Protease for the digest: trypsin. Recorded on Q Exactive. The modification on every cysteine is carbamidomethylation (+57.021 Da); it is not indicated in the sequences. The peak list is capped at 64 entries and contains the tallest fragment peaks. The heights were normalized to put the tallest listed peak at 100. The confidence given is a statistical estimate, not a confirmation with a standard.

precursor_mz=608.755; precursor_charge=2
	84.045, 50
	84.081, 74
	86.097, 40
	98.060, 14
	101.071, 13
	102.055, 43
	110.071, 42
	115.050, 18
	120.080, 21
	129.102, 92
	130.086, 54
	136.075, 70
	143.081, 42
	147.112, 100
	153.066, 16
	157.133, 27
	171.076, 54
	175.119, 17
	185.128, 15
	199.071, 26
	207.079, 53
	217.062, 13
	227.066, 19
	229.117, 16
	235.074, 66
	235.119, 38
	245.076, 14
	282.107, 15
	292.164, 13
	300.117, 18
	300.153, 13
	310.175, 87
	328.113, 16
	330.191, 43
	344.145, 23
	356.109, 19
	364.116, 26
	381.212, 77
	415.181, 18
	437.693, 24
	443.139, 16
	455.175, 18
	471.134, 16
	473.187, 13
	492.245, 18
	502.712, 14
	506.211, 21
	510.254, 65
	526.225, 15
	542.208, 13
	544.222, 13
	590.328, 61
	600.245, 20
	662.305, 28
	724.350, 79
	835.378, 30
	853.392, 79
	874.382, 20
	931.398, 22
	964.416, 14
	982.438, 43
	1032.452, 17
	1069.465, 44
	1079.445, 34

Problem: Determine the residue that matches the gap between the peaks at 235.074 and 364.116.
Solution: Observed 129.042, residue mass 129.043, matched to glutamate (E).

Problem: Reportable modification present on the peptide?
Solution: Yes, record oxidation on M1.

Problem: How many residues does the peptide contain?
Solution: Residue count: 10.

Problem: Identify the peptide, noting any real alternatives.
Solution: M(+15.99)SEEDVEAYK
Posterior probability: 99%
Other candidates: nothing close

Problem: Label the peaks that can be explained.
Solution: 84.045: immonium E-H2O, 84.081: immonium K-NH3, 102.055: immonium E, 129.102: y1-H2O, 130.086: y1-NH3, 136.075: immonium Y, 147.112: y1, 171.076: b2-CH4SO, 207.079: a2, 217.062: b2-H2O, 227.066: ED-H2O internal, 229.117: VE internal, 235.074: b2, 245.076: ED internal, 292.164: y2-H2O, 300.117: b3-CH4SO, 300.153: VEA internal, 310.175: y2, 344.145: EDV internal, 364.116: b3, 381.212: y3, 415.181: DVEA internal, 473.187: EEDV internal, 492.245: y4-H2O, 510.254: y4, 600.245: precursor-NH3^2+, 724.350: y6, 835.378: y7-H2O, 853.392: y7, 964.416: y8-H2O, 982.438: y8, 1069.465: y9